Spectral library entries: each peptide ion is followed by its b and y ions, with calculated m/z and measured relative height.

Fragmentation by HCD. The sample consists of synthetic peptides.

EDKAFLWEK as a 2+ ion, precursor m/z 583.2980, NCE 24
- 147.113 : 470 y1
- 245.077 : 30 b2
- 276.155 : 330 y2
- 373.172 : 110 b3
- 444.209 : 210 b4
- 461.263 : 1000 y7++
- 462.235 : 470 y3
- 510.245 : 20 b8++
- 518.777 : 860 y8++
- 575.319 : 660 y4
- 591.277 : 90 b5
- 704.361 : 120 b6
- 722.387 : 710 y5
- 793.424 : 950 y6
- 890.441 : 120 b7
- 921.519 : 200 y7
- 1019.483 : 220 b8

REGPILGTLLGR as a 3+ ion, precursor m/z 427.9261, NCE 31
- 175.119 : 90 y1
- 220.616 : 60 b4++
- 229.658 : 20 y4++
- 232.140 : 160 y2
- 286.151 : 10 b2
- 333.700 : 10 b6++
- 343.172 : 590 b3
- 345.224 : 410 y3
- 440.225 : 120 b4
- 458.309 : 240 y4
- 553.309 : 1000 b5
- 559.356 : 150 y5
- 616.378 : 630 y6
- 666.393 : 120 b6
- 723.415 : 100 b7
- 729.462 : 120 y7
- 824.462 : 40 b8
- 937.547 : 10 b9

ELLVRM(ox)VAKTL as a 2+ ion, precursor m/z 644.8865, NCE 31
- 132.102 : 60 y1
- 233.150 : 540 y2
- 243.134 : 350 b2
- 356.218 : 130 b3
- 361.245 : 250 y3
- 429.249 : 80 b7++
- 432.282 : 110 y4
- 464.768 : 60 b8++
- 523.823 : 90 y9++
- 528.815 : 100 b9++
- 579.339 : 1000 b10++
- 758.423 : 50 b6
- 857.491 : 210 b7
- 928.528 : 890 b8
- 1046.639 : 60 y9
- 1056.623 : 400 b9

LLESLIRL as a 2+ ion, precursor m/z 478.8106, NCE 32
- 132.102 : 10 y1
- 227.175 : 180 b2
- 288.203 : 60 y2
- 356.218 : 30 b3
- 401.287 : 80 y3
- 514.371 : 50 y4
- 601.403 : 320 y5
- 730.446 : 1000 y6
- 843.530 : 200 y7

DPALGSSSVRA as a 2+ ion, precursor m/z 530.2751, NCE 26
- 213.087 : 130 b2
- 246.156 : 10 y2
- 284.124 : 580 b3
- 397.208 : 190 b4
- 432.257 : 30 y4
- 454.230 : 60 b5
- 472.762 : 90 y10++
- 485.751 : 20 b10++
- 519.289 : 60 y5
- 541.262 : 20 b6
- 606.321 : 120 y6
- 663.342 : 1000 y7
- 776.426 : 310 y8
- 847.463 : 130 y9

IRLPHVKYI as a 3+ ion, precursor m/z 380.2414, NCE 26
- 132.102 : 200 y1
- 270.192 : 62 b2
- 295.165 : 62 y2
- 309.198 : 338 b5++
- 358.732 : 108 b6++
- 378.724 : 15 y6++
- 383.277 : 154 b3
- 422.779 : 431 b7++
- 480.329 : 77 b4
- 504.311 : 369 b8++
- 513.316 : 1000 y8++
- 522.329 : 77 y4
- 617.388 : 246 b5
- 659.388 : 31 y5
- 716.457 : 292 b6

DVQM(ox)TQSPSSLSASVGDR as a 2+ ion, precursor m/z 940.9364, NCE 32
- 175.119 : 180 y1
- 215.103 : 140 b2
- 290.146 : 20 y2
- 343.161 : 310 b3
- 347.167 : 280 y3
- 446.236 : 100 y4
- 490.197 : 210 b4
- 533.268 : 190 y5
- 538.273 : 30 y11++
- 591.244 : 90 b5
- 604.305 : 130 y6
- 691.337 : 310 y7
- 719.303 : 20 b6
- 804.421 : 100 y8
- 806.335 : 60 b7
- 891.453 : 100 y9
- 978.485 : 80 y10
- 1075.538 : 1000 y11
- 1162.570 : 610 y12
- 1290.628 : 180 y13
- 1391.676 : 220 y14
- 1538.712 : 40 y15

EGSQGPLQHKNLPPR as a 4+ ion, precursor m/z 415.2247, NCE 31
- 175.119 : 300 y1
- 185.116 : 130 y3++
- 187.071 : 40 b2
- 242.154 : 10 y6+++
- 272.172 : 410 y2
- 362.727 : 80 y6++
- 369.224 : 1000 y3
- 400.572 : 190 y10+++
- 419.579 : 310 y11+++
- 431.256 : 370 y7++
- 459.183 : 20 b5
- 482.309 : 190 y4
- 495.286 : 70 y8++
- 551.828 : 280 y9++
- 596.352 : 320 y5
- 600.354 : 120 y10++
- 628.865 : 190 y11++
- 724.446 : 130 y6
- 861.505 : 80 y7